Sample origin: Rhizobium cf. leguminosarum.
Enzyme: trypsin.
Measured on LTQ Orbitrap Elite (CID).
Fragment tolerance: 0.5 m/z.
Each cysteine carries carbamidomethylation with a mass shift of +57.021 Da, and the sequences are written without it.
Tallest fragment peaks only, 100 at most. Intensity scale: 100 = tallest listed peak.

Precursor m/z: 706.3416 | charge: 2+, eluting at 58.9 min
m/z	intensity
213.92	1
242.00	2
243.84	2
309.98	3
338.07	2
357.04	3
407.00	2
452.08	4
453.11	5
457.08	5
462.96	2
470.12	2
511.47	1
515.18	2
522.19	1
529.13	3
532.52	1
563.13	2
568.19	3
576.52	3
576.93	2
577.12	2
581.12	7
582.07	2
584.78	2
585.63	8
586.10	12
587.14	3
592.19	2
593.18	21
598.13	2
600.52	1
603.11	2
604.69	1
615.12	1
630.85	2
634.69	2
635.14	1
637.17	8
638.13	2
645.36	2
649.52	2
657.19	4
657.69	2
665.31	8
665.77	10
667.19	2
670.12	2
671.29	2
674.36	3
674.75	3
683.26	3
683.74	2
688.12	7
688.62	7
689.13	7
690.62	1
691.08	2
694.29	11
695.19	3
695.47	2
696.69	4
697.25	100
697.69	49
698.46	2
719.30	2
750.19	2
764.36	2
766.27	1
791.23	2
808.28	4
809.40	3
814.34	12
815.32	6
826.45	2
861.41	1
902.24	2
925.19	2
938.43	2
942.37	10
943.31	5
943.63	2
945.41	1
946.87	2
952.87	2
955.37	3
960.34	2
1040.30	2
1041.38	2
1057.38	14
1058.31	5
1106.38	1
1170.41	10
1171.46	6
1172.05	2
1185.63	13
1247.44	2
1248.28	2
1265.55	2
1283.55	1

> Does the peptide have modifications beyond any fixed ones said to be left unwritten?
Yes. Modification(s): oxidation on M9.

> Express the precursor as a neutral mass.
The m/z less the proton mass (1.00728), all multiplied by 2, is 1410.669 Da.

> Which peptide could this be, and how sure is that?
{"QILDQLDEM[+15.9949]YK": "99%"}

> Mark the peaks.
y2 at 309.98; b3-NH3 at 338.07; b4-H2O at 452.08; b4-NH3 at 453.11; y3 at 457.08; y8++ at 529.13; y4-H2O at 568.19; b5-NH3 at 581.12; b5-NH3 isotope at 582.07; y9++ at 585.63; y4 at 586.10; y4 isotope at 587.14; b6-NH3 at 694.29; b6-NH3 isotope at 695.19; precursor-H2O++ at 697.25; b7-H2O at 808.28; y6 at 814.34; y6 isotope at 815.32; y7 at 942.37; y7 isotope at 943.31; b8 at 955.37; y8 at 1057.38; y8 isotope at 1058.31; y9 at 1170.41; y9 isotope at 1171.46